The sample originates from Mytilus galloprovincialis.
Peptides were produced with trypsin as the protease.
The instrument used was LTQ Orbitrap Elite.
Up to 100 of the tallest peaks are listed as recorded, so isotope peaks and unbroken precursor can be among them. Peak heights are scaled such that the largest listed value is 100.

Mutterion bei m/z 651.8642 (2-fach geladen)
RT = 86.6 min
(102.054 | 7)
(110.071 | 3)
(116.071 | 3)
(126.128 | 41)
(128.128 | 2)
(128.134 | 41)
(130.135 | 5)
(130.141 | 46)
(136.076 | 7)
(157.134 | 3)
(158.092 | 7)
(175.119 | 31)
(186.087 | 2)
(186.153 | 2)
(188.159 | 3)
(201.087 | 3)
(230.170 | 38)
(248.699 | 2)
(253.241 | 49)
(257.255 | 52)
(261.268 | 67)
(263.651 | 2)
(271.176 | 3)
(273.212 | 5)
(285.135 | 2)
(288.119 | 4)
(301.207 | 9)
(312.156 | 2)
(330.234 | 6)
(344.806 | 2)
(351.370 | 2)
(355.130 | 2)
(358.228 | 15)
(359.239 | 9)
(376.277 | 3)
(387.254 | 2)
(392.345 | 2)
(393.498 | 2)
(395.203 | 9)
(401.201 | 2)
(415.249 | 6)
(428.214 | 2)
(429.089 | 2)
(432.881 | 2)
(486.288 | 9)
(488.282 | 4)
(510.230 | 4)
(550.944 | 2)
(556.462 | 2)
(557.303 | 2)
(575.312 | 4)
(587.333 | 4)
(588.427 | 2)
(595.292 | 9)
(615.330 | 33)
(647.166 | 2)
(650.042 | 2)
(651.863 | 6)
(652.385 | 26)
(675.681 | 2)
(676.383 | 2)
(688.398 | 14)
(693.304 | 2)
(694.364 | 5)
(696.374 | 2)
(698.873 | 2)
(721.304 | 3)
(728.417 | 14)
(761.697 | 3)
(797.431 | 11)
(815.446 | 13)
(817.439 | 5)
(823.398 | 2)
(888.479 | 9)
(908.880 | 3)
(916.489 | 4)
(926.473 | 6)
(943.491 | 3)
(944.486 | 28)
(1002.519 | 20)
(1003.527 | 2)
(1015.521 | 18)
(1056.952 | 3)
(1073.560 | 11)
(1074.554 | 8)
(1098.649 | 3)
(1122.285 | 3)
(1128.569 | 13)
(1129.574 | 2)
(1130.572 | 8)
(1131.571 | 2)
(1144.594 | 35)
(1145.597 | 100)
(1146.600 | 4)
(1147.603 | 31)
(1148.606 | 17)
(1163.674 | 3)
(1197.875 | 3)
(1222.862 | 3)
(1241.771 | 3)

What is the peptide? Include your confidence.
(tmt)-ANAELSEAIR
Reliability: 0.99

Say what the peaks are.
130.14 is reporter ion; 128.13 is reporter ion; 126.13 is reporter ion; 230.17 is intact tag; 615.33 is b4; 175.12 is y1; 944.49 is b7; 1002.52 is y9; 1015.52 is b8; 728.42 is b5; 688.40 is y6; 815.45 is b6; 797.43 is b6-H2O; 301.21 is b1; 359.24 is y3; 888.48 is y8; 486.29 is b3; 102.05 is imm E; 158.09 is y1-NH3; 651.86 is parent++; 415.25 is b2; 926.47 is b7-H2O; 273.21 is a1; 130.14 is reporter ion; 817.44 is y7; 916.49 is a7; 288.12 is int(SEA); 488.28 is y4; 575.31 is y5; 587.33 is a4; 271.18 is y2-NH3; 387.25 is a2; 128.13 is reporter ion; 557.30 is y5-H2O; 428.21 is int(NAEL); 401.20 is int(AELS); 1003.53 is y9 iso1